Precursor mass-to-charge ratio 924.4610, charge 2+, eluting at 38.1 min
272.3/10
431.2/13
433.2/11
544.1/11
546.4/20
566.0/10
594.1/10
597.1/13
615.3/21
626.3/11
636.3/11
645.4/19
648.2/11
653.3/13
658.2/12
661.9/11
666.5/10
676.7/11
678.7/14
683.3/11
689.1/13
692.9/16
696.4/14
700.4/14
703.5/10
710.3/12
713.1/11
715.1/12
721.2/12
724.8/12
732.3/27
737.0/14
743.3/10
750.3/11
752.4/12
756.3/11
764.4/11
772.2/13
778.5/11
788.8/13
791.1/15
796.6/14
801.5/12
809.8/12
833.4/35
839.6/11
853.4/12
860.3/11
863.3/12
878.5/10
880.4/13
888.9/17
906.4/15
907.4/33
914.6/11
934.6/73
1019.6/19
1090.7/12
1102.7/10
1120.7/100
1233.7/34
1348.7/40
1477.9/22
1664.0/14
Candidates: {"AIDAEDLWTTSVLSGNR": "99%"}
Mods: none
Formula: C79H126N22O29
Measured neutral mass: 1846.907 Da
Stretches of unproven order: D3-A4, S14-R17
Fragment annotation:
  433.2 y(4)+
  546.4 y(5)+
  645.4 y(6)+
  732.3 y(7)+
  833.4 y(8)+
  934.6 y(9)+
  1120.7 y(10)+
  1233.7 y(11)+
  1348.7 y(12)+
  1477.9 y(13)+
  1664.0 y(15)+
  888.9 y(16)++
  615.3 b(6)+
  914.6 b(8)+
  700.4 a(7)+
  272.3 a(3)+ or y(2)-NH3+

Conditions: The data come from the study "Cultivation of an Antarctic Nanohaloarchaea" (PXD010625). Sample details: run type: fraction series; organism: Candidatus Nanohaloarchaeum antarcticus with Halorubrum lacusprofundi (enrichment co-culture); material: cells (whole cell protein extract); extract: SDS-PAGE gel slice, in-gel trypsin digest; fraction: gel slice above 315 kDa. Protease used: trypsin. Spectra were acquired on Orbitrap Fusion Lumos. MS2 resolution: low (0.5 m/z tolerance).